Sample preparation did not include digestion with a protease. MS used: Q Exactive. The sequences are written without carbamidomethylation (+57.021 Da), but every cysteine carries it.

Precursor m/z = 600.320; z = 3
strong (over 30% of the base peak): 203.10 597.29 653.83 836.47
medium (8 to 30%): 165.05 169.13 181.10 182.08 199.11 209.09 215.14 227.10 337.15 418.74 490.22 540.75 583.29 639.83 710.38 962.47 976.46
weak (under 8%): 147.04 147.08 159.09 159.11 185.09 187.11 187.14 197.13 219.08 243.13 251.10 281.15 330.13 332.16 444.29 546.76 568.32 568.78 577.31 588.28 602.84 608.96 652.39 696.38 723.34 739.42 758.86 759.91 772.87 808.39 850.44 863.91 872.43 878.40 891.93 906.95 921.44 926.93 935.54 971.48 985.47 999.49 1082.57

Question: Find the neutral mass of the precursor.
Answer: Mass (neutral) 1797.938 Da, computed as (m/z − 1.00728) × 3.

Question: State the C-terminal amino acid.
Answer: Tyrosine (Y).

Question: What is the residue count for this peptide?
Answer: 16 residues.

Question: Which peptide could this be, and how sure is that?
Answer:
1. ITSSYYRGAHGIIVVY	99%

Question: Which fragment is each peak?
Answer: 182.08: y1, 187.14: a2, 197.13: b2-H2O, 215.14: b2, 281.15: y2, 568.78: b10^2+, 588.28: b11-H2O^2+, 597.29: b11^2+, 653.83: b12^2+, 710.38: b13^2+, 759.91: b14^2+, 999.49: b9

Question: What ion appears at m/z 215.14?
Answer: m/z 215.14 is assigned as b2, that is, the first 2 residues (IT), charge 1+.

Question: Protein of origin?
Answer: Ras-related protein Rab-1A (Rab1a, P62821, Mus musculus), residues 76 to 91; it is shared, with other genes numbering 1.